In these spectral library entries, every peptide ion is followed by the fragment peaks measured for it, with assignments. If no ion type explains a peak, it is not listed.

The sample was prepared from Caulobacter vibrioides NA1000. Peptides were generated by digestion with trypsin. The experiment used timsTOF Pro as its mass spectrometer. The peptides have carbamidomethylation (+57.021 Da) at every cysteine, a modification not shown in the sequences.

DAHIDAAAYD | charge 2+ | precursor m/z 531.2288
279.098 3.54% <y2-H2O>
297.108 3.98% <y2>
324.126 13.87% <b3>
383.176 3.54% <b8++>
437.210 28.61% <b4>
552.241 27.08% <b5>
623.277 24.30% <b6>
694.312 67.92% <b7>
765.353 100.00% <b8>
Conf.: 0.99